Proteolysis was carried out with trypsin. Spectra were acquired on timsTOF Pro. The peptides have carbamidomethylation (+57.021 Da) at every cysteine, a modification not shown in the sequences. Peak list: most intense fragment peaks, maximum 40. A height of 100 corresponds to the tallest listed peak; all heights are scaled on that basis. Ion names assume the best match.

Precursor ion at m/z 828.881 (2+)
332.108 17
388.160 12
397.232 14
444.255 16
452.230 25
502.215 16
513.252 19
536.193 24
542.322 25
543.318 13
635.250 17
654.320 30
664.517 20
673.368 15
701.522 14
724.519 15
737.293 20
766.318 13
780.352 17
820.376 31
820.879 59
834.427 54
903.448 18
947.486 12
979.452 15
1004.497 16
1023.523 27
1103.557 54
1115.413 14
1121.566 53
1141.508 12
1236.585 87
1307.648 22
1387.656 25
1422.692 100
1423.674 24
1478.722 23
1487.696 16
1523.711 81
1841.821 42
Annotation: 332.108 y3-H2O; 452.230 b9-H2O 2+; 536.193 y5; 542.322 b6; 635.250 y6; 654.320 b13 2+; 820.376 parent-NH3 2+; 820.879 parent-NH3 2+ 13C; 834.427 b8; 903.448 b9-H2O; 1004.497 b10-H2O; 1103.557 b11-H2O; 1115.413 y10; 1121.566 b11; 1236.585 b12; 1307.648 b13; 1422.692 b14; 1523.711 b15
Interpretation: KASVGVEYSTVDADTD
Estimated confidence: fairly confident, 90%
Formula: C69H109N17O30; Matched intensity: 64%; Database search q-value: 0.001; Cleavage: one end was not made by the enzyme